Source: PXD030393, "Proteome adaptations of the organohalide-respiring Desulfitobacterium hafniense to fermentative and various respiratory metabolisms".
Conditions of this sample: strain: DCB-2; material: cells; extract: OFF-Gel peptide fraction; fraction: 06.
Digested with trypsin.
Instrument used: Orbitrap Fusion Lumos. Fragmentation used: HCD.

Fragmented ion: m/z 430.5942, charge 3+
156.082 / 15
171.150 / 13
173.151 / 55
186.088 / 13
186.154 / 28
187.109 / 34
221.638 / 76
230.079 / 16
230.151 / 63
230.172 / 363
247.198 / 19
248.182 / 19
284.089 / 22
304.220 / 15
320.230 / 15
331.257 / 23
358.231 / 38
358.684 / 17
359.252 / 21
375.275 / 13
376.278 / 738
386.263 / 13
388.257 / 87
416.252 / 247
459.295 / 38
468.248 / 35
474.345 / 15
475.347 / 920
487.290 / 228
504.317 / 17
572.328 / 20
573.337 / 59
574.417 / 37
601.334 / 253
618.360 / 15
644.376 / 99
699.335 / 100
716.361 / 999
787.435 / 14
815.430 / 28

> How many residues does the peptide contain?
7 residues.

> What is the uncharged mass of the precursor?
1288.761 Da, i.e. (m/z − 1.00728) × 3.

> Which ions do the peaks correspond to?
376.278 [y1 +K[TMT6plex]], 475.347 [y2 +V], 574.417 [y3 +V], 416.252 [b1 +[TMT6plex]-W], 487.290 [b2 +A], 601.334 [b3 +N], 716.361 [b4 +D], 815.430 [b5 +V], 359.252 [y1-NH3], 699.335 [b4-NH3], 388.257 [a1], 459.295 [a2], 573.337 [a3], 787.435 [a5], 186.088 [int(AN)], 230.079 [int(ND)], 230.172 [intact tag]

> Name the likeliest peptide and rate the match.
[TMT6plex]-WANDVVK[TMT6plex]
Confidence in the match: secure, 99%

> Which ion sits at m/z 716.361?
The ion b4 gives the peak at m/z 716.361; it corresponds to the first 4 residues (WAND), charge 1+.